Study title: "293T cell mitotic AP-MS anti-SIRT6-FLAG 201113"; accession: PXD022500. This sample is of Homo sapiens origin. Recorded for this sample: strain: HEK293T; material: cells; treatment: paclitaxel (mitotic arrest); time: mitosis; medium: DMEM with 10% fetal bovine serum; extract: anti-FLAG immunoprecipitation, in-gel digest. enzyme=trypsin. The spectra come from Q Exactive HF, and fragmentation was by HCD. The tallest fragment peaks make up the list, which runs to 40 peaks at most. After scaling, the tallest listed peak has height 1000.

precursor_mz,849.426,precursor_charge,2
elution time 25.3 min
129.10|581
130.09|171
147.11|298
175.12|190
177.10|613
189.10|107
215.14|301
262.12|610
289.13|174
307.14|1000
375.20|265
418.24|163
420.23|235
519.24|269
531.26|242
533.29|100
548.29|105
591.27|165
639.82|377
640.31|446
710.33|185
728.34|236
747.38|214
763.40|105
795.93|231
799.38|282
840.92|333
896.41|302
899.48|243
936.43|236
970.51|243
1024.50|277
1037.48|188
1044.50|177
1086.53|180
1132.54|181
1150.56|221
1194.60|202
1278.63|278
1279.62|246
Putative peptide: (cam)-FGLESHAHTIQIC(cam)K [fairly confident, 90%]
Modified residues: carbamidomethylation on the N-terminus and carbamidomethylation on C13 | Theoretical neutral mass: 1696.8355 Da | Intensity explained: 81% | Protein match: ATP-binding cassette sub-family F member 1 (ABCF1, Q8NE71) | Position in protein: 729-742 | Taxon: Homo sapiens | Measured neutral mass: 1696.837 Da
Explained peaks: 129.10 = y1-H2O, 130.09 = y1-NH3, 147.11 = y1, 177.10 = a1, 215.14 = internal-TI, 262.12 = b2, 289.13 = y2-H2O, 307.14 = y2, 375.20 = b3, 420.23 = y3, 519.24 = b9^2, 531.26 = y4-NH3, 548.29 = y4, 591.27 = b5, 639.82 = b11^2, 640.31 = b11^2 isotope, 710.33 = b6-H2O, 728.34 = b6, 747.38 = y13^2, 799.38 = b7, 840.92 = p-NH3^2, 899.48 = y7, 936.43 = b8, 970.51 = y8, 1037.48 = b9, 1132.54 = b10-H2O, 1150.56 = b10, 1194.60 = y10, 1278.63 = b11